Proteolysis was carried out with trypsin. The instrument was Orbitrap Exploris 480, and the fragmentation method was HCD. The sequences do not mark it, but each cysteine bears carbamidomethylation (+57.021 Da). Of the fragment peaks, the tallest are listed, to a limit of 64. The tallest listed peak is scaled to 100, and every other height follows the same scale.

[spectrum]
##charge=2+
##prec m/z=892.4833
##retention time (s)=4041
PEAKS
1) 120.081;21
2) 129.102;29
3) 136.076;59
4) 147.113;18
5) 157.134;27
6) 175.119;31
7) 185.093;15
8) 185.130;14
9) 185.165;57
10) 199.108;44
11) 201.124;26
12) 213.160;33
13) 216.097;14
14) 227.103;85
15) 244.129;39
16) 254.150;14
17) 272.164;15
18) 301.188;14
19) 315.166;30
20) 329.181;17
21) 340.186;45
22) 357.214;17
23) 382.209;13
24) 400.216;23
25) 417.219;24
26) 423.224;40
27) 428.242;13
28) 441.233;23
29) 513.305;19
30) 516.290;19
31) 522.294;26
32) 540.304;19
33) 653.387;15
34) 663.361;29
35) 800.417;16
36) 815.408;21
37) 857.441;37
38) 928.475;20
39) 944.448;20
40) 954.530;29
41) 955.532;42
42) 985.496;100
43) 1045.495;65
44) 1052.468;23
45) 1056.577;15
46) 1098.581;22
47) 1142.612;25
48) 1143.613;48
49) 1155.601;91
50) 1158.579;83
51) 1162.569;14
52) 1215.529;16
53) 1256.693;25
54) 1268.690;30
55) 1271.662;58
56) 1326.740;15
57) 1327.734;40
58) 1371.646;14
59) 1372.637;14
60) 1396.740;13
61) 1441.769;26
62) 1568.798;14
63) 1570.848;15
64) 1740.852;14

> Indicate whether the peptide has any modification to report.
None.

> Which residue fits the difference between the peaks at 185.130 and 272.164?
Spacing 87.034 -> serine (S), residue mass 87.032.

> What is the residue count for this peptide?
16 residues.

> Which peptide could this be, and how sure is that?
  AISAGLIITEYTYVNR 99%

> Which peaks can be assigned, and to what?
immonium Y: 136.076
a2+: 157.134
y1+: 175.119
b2+: 185.130
int. SAG: 216.097
b3-H2O+: 254.150
b3+: 272.164
int. ISAG: 329.181
b5-H2O+: 382.209
b5+: 400.216
b6+: 513.305
y14++: 800.417
y6+: 815.408
y7+: 944.448
y8+: 1045.495
y9+: 1158.579
y10+: 1271.662
b13+: 1396.740
y12+: 1441.769